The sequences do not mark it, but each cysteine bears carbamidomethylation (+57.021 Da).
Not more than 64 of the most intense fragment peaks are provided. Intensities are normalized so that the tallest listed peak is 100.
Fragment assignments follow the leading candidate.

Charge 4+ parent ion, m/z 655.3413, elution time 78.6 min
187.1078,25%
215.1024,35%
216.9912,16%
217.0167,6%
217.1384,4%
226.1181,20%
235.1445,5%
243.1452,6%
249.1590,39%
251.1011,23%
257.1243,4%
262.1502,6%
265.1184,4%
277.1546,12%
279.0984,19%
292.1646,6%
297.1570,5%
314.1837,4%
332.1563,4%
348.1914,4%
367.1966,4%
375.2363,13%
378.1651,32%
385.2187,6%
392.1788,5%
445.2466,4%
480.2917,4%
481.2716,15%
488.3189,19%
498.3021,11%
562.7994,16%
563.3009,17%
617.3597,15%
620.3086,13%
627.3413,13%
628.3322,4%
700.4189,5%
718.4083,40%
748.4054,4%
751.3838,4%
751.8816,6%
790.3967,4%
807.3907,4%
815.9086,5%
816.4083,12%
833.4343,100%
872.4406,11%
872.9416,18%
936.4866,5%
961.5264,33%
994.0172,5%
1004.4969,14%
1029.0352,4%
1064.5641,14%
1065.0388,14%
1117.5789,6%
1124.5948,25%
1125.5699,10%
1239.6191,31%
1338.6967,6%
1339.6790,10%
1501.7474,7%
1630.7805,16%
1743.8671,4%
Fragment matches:
- 262.1502: y2 +SR
- 375.2363: y3 +L
- 488.3189: y4 +L
- 617.3597: y5 +E
- 718.4083: y6 +T
- 833.4343: y7 +D
- 961.5264: y8 +K
- 481.2716: y8^2
- 1124.5948: y9 +Y
- 562.7994: y9^2
- 1239.6191: y10 +D
- 620.3086: y10^2
- 1338.6967: y11 +V
- 1501.7474: y12 +Y
- 751.3838: y12^2
- 1630.7805: y13 +E
- 815.9086: y13^2
- 1743.8671: y14 +I
- 872.4406: y14^2
- 936.4866: y15^2 +K
- 1029.0352: y17^2 +AN
- 1064.5641: y18^2 +A
- 215.1024: b2 +VD
- 378.1651: b3 +Y
- 1117.5789: b10
- 816.4083: y7-NH3
- 807.3907: y13-NH3^2
- 187.1078: a2
- 243.1452: NK internal
- 249.1590: YI-CO internal
- 251.1011: DY-CO internal
- 257.1243: AAN internal
- 277.1546: YI internal
- 279.0984: DY internal
- 292.1646: YK internal
- 314.1837: ANK internal
- 348.1914: YIA internal
- 385.2187: AANK internal
- 392.1788: DYI internal
- 563.3009: y9^2 isotope
- 751.8816: y12^2 isotope
- 872.9416: y14^2 isotope
Proposed peptides: {"VDYIAANKIEYVDYKDTELLSR": "99%"}
PTMs: none
Elemental formula: C118H184N28O39
Error: +3.3 ppm
Matched intensity: 80%
Bonds covered: 18 of 21
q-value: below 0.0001
From protein: Small ribosomal subunit protein bS18 (rpsR, P66474)

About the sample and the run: The sample originates from Streptococcus mutans serotype C. Sample details: material: cytoplasmic membrane; medium: Terleckyj defined medium; genotype: sfp deletion. enzyme=trypsin. Acquisition instrument: Q Exactive HF.